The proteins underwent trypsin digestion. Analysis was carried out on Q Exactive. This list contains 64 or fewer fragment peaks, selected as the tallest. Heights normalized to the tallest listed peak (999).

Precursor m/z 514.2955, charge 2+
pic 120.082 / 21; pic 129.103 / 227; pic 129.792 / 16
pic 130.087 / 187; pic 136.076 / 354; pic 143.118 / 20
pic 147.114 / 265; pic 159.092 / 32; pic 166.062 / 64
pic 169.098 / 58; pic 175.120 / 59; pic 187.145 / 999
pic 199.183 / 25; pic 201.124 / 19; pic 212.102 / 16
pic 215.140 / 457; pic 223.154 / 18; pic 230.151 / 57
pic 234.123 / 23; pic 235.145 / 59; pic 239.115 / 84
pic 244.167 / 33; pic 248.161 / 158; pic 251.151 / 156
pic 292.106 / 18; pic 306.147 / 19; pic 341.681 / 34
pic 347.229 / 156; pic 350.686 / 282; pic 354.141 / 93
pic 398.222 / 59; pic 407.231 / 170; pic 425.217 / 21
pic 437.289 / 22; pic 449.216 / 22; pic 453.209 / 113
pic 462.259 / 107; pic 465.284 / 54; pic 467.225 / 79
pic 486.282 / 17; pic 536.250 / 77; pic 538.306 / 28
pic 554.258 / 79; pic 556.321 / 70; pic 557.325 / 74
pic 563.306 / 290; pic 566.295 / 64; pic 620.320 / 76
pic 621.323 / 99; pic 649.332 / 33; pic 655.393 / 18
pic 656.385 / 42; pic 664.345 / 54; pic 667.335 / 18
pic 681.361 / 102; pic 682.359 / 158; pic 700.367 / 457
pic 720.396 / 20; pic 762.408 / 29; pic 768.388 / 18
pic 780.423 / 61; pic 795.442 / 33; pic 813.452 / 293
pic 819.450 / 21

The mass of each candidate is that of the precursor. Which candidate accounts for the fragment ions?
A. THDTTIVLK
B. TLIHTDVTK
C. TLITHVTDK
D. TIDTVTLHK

Final answer: B, TLIHTDVTK. Count of matched b and y ions: 4 for A, 13 for B, 7 for C and 4 for D.

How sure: 99%
Fragment annotation:
y1-H2O 129.103
y1-NH3 130.087
y1 147.114
a2 187.145
int VT 201.124
b2 215.140
y2-H2O 230.151
int HT 239.115
y2 248.161
int IH 251.151
y6-H2O^2+ 341.681
y3 347.229
y6^2+ 350.686
int HTD 354.141
y7-H2O^2+ 398.222
y7^2+ 407.231
a4 437.289
int HTDV 453.209
y4 462.259
b4 465.284
int IHTD 467.225
y5 563.306
b6 681.361
y6-H2O 682.359
y6 700.367
b7-H2O 762.408
b7 780.423
y7-H2O 795.442
y7 813.452